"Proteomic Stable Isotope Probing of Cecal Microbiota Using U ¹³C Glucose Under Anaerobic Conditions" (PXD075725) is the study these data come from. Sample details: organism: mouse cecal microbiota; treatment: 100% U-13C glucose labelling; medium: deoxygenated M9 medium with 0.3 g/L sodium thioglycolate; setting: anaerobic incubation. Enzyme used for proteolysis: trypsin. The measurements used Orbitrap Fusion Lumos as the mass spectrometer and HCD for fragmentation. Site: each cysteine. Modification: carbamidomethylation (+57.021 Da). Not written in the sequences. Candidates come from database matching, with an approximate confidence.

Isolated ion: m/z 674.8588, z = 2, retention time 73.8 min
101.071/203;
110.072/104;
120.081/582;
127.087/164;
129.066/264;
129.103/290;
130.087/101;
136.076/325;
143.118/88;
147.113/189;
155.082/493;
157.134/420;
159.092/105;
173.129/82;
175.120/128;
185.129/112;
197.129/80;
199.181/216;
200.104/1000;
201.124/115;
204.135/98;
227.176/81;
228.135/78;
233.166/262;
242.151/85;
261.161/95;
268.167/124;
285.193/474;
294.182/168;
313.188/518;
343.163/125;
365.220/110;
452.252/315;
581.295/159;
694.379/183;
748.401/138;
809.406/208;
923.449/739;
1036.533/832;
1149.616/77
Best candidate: GAAIINDLESAFK - 99%
Formula: C60H97N15O20; Calculated mass: 1347.7034 Da; Matched intensity: 75%; Bond coverage: 11 of 12; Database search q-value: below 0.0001
Labelled peaks: 101.071 = a2, 120.081 = imm F, 129.066 = b2, 129.103 = y1-H2O, 130.087 = y1-NH3, 147.113 = y1, 157.134 = int. AI-CO, 185.129 = int. AI, 199.181 = int. II-CO, 200.104 = b3, 227.176 = int. II, 228.135 = int. IN, 285.193 = a4, 294.182 = y2, 313.188 = b4, 343.163 = int. IND, 365.220 = y3, 452.252 = y4, 581.295 = y5, 694.379 = y6, 809.406 = y7, 923.449 = y8, 1036.533 = y9, 1149.616 = y10